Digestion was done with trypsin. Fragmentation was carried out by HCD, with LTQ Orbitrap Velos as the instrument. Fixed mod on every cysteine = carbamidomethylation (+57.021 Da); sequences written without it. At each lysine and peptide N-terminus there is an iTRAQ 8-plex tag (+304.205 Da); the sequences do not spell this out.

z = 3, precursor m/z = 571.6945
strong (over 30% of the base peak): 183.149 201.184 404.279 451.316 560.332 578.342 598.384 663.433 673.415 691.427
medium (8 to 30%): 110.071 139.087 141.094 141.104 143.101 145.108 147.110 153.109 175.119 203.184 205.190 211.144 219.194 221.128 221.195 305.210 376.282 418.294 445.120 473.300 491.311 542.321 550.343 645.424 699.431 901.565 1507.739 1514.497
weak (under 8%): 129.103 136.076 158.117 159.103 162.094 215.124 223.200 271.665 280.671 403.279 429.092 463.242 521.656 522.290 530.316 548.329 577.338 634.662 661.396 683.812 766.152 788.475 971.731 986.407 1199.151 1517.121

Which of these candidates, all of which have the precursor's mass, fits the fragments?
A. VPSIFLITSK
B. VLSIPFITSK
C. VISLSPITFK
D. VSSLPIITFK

D.

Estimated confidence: confident
Fragment matches: {"y1": 451.316, "y2": 598.384, "y3": 699.431, "b1": 404.279, "b2": 491.311, "b3": 578.342, "b4": 691.427, "b5": 788.475, "b6": 901.565, "b2-18": 473.300, "b3-18": 560.332, "b4-18": 673.415, "a1": 376.282, "a3": 550.343, "a4": 663.433, "int(LP-28)": 183.149, "int(LP)": 211.144, "cleaved tag": 305.210}